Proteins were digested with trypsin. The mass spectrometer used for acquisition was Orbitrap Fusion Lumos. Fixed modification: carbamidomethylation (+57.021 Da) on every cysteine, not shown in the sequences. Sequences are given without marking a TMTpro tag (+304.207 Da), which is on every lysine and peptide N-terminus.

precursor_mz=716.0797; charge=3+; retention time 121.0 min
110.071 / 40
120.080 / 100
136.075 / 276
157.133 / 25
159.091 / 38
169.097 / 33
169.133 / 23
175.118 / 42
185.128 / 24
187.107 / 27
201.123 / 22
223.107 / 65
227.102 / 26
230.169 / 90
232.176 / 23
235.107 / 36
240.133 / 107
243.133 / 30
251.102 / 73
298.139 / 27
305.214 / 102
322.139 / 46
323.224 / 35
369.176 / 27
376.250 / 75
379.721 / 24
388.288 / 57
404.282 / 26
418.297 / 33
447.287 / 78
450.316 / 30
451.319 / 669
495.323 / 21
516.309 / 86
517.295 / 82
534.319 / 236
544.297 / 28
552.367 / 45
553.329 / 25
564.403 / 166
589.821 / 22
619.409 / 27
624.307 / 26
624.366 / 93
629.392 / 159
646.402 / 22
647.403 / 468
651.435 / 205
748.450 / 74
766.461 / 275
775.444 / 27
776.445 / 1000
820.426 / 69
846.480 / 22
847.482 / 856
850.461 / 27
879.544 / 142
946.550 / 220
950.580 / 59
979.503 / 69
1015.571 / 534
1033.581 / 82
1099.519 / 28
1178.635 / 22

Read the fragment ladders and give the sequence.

The precursor at m/z 716.0797 with charge 3+ has a neutral mass of 2145.217 Da.

In the y series, reading runs from the C-terminus and begins at water plus a proton (19.018):
y1 451.319: +432.301 = K(+304.21)
y2 564.403: +113.084 = L/I
y3 651.435: +87.032 = S
y4 766.461: +115.026 = D
y5 879.544: +113.083 = L/I
y6 950.580: +71.036 = A
MH+ exceeds the last y ion by 1195.64, corresponding to a stretch of undetermined residues

b ions read from the N-terminal end; the starting point is a proton (1.007):
b1 376.250: +375.243 = A with the terminal +304.21
b2 447.287: +71.037 = A
b3 534.319: +87.032 = S
b4 647.403: +113.084 = L/I
b5 776.445: +129.042 = E
b6 847.482: +71.037 = A
b7 946.550: +99.068 = V
b8 1033.581: +87.031 = S

The complement of y 950.580 lies 163.07 from b 1033.581: Y

The matching peptide is AASLEAVSYAIDSLK; 2145.218 Da is its calculated mass. Note that the steps do not separate L from I.

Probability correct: 99%
Interpreted peaks:
136.075  immonium Y
157.133  int. AI-CO
169.097  int. VS-H2O
185.128  int. AI
187.107  int. VS
201.123  int. SL
223.107  int. SY-CO
235.107  int. YA
243.133  int. LE
251.102  int. SY
305.214  cleaved tag
322.139  int. SYA
376.250  b_1
447.287  b_2
451.319  y_1
516.309  b_3-H2O
534.319  b_3
564.403  y_2
619.409  a_4
629.392  b_4-H2O
647.403  b_4
651.435  y_3
748.450  y_4-H2O
766.461  y_4
776.445  b_5
847.482  b_6
879.544  y_5
946.550  b_7
950.580  y_6
1015.571  b_8-H2O
1033.581  b_8
1178.635  b_9-H2O